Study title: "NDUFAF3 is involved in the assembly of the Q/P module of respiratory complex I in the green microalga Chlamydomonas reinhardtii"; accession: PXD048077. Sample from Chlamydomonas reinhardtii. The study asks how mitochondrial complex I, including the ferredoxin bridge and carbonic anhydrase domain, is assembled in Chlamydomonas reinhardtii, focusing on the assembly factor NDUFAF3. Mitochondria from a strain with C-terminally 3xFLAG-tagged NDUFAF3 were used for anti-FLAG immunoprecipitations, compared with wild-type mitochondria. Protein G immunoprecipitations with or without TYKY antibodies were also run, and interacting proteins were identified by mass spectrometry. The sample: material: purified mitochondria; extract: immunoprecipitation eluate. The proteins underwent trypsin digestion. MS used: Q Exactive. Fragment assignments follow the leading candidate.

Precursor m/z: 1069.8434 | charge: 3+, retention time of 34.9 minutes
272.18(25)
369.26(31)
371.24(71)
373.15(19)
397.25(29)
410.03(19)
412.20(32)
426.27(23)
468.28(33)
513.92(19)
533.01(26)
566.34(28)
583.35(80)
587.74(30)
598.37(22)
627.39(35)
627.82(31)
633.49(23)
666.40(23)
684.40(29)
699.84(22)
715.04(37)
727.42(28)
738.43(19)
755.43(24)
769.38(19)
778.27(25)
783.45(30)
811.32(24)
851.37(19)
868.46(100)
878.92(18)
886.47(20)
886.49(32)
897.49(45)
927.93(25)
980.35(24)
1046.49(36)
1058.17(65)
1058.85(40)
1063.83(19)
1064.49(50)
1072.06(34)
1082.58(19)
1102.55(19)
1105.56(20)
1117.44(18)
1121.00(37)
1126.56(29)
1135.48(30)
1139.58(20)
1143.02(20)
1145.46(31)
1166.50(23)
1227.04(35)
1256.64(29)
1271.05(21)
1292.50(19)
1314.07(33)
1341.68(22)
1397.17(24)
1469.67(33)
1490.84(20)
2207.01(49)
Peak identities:
371.24,y3
598.37,y5
783.45,y8
897.49,y10
1082.58,y13
1139.58,y14
2207.01,y27
1227.04,y29^2+
583.35,b6
684.40,b7
755.43,b8
886.47,b9
1102.55,b11
878.92,y22-NH3^2+
397.25,b4-H2O
868.46,b9-H2O
1063.83,precursor-H2O^3+
Peptide call: LSTLPATAMDTGSSTDGGFGSGGGGGAGGGGAQVVPR [90%]
Theoretical neutral mass: 3206.4898 Da
Mass error: +5.8 ppm
Cleavages seen: 12 of 36
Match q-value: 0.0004
Precursor neutral mass: 3206.508 Da